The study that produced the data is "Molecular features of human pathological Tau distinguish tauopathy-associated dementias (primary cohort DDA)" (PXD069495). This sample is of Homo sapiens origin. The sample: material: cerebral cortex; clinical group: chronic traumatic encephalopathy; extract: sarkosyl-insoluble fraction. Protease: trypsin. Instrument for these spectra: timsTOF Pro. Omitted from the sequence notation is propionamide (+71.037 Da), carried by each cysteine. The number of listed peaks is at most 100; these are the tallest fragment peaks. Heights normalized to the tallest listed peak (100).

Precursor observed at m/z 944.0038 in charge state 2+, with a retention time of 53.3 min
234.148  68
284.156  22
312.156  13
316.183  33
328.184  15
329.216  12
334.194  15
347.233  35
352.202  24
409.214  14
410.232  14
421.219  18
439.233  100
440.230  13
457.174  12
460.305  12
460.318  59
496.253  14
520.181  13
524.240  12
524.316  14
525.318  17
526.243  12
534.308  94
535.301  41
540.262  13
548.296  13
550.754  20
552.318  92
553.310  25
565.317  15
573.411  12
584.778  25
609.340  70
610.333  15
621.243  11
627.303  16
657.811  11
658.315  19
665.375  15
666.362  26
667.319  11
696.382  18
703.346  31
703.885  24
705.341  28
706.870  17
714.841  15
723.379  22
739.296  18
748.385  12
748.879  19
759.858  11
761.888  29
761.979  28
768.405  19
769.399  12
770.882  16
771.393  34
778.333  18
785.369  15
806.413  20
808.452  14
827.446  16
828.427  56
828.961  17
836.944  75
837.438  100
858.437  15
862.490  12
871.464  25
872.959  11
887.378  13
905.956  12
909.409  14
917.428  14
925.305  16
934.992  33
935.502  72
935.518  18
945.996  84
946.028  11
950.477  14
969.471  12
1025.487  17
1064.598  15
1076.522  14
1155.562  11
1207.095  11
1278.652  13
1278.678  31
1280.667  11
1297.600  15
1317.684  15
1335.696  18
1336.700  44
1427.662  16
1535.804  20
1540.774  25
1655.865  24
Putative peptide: LTHSLGGGTGSGMGTLLISK
Assignment confidence: 50%
Close rivals: LTHSLGGGTGSGMGTLLLSK (50%)
Annotation (best match):
234.148	y2 +SK
347.233	y3 +I
460.318	y4 +L
573.411	y5 +L
862.490	y8 +MGT
1278.678	y14
1335.696	y15 +G
1535.804	y17 +SL
768.405	y17²⁺
836.944	y18²⁺ +H
352.202	b3 +LTH
439.233	b4 +S
552.318	b5 +L
609.340	b6 +G
666.362	b7 +G
723.379	b8 +G
1025.487	b12
657.811	b15²⁺ +MGT
1540.774	b17 +LL
770.882	b17²⁺
827.446	b18²⁺ +I
329.216	y3-H2O
1317.684	y15-H2O
1655.865	y18-NH3
828.427	y18-NH3²⁺
334.194	b3-H2O
421.219	b4-H2O
534.308	b5-H2O
806.413	b9-H2O
950.477	b11-H2O
705.341	b16-H2O²⁺
761.888	b17-H2O²⁺
934.992	p-H2O²⁺
935.502	p-NH3²⁺
837.438	y18²⁺ iso1